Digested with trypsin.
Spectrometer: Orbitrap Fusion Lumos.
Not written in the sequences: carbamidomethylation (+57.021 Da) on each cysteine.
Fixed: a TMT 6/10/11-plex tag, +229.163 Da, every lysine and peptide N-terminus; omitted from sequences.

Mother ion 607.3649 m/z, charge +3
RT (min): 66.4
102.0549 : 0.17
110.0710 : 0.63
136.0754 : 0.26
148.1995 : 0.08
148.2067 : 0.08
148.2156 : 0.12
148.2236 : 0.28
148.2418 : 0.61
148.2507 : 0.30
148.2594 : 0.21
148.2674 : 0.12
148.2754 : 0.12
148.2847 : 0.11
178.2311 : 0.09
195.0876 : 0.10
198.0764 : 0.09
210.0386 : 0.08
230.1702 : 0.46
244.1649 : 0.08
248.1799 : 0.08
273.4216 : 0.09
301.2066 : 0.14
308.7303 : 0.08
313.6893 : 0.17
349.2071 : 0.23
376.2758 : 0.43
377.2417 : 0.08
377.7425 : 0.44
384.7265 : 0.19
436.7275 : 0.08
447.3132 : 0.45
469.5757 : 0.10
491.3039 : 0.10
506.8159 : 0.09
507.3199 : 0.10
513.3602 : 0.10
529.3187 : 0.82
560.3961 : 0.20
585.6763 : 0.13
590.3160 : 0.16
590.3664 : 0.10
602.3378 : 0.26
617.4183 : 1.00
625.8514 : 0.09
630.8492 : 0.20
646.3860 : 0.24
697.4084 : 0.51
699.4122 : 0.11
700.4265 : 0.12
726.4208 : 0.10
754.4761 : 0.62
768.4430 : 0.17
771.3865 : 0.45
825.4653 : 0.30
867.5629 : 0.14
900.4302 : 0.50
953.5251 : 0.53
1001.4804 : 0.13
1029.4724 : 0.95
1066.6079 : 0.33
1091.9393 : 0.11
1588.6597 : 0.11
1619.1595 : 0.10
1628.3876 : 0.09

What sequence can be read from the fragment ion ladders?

The 3+ precursor at m/z 607.3649 corresponds to a neutral mass of 1819.073 Da.

Stepping through the y ions from the C-terminus, beginning from water plus a proton (19.018):
y1 376.2758: +357.2580 = K(+229.16)
y2 447.3132: +71.0374 = A
y3 560.3961: +113.0829 = L/I
y4 617.4183: +57.0222 = G
y5 754.4761: +137.0578 = H
y6 867.5629: +113.0868 = L/I
From the final y ion to the whole peptide (MH+): 952.52 = a stretch that the mass alone does not identify

b ladder, read from the N-terminal end, beginning with a proton (1.007):
b1 301.2066: +300.1993 = A with the terminal +229.16
b3 529.3187: +228.1121 = a gap (could be D + L/I, or E + V, or M + P, in either order)
b5 697.4084: +168.0897 = a gap (could be A + P, in either order)
b6 768.4430: +71.0346 = A
b7 825.4653: +57.0223 = G
b8 953.5251: +128.0598 = Q
b9 1066.6079: +113.0828 = L/I

From these steps alone: A<gap 228.1121><gap 168.0897>AGQLHGLAK. Each L may be isoleucine.

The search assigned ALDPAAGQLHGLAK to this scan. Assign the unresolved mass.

The gap of 228.1121 is LD, calculated 228.111.
The gap of 168.0897 is PA, calculated 168.090.
Calculated mass 1819.072 Da; observed 1819.073 Da.

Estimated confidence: 0.99
Peak labels: y4 = 617.4183, b3 = 529.3187, immonium H = 110.0710, y5 = 754.4761, b8 = 953.5251, b5 = 697.4084, whole tag = 230.1702, y2 = 447.3132, y5^2 = 377.7425, y1 = 376.2758, b9 = 1066.6079, b7 = 825.4653, b10^2 = 602.3378, y11^2 = 646.3860, b11^2 = 630.8492, y3 = 560.3961, b6 = 768.4430, y6 = 867.5629, b1 = 301.2066, int(HG) = 195.0876